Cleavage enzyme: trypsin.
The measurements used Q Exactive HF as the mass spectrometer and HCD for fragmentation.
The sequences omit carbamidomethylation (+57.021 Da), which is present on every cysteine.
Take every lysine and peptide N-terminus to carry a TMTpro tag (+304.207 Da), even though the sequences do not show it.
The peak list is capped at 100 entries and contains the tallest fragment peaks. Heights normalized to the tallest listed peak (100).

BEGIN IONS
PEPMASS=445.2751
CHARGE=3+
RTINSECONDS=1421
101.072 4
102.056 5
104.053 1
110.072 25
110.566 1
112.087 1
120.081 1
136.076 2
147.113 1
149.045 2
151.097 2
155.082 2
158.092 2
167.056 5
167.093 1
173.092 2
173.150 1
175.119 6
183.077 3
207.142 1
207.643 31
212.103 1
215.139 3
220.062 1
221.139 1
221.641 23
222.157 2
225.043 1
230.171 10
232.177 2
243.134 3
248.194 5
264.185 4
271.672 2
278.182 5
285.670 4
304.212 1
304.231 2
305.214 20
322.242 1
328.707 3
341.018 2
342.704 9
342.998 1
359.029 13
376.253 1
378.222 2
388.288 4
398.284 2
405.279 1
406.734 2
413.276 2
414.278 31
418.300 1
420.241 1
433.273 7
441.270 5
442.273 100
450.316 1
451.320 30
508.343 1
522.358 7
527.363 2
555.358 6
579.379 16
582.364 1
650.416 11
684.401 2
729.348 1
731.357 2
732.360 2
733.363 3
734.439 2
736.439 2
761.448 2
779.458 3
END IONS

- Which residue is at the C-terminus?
  Residue: lysine (K).

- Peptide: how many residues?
  7 residues in total.

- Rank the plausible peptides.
  HIEAGAK (99%)

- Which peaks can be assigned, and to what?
  E immonium at 102.056, H immonium at 110.072, internal IE-CO at 215.139, b1²⁺ at 221.641, internal IE at 243.134, b2²⁺ at 278.182, intact tag at 305.214, b3²⁺ at 342.704, b4²⁺ at 378.222, b5²⁺ at 406.734, a1 at 414.278, b1 at 442.273, y1 at 451.320, y2 at 522.358, a2 at 527.363, b2 at 555.358, y3 at 579.379, y4 at 650.416, b3 at 684.401, y5-H2O at 761.448, y5 at 779.458

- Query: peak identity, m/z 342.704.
  m/z 342.704 is due to b3²⁺, that is, the first 3 residues (HIE), charge 2+.

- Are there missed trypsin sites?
  None were missed.

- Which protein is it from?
  Glyceraldehyde-3-phosphate dehydrogenase GAPA1, chloroplastic (GAPA1, P25856), residues 171 to 177; it is shared, with other genes numbering 1.

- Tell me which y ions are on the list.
  y1, y2, y3, y4 and y5.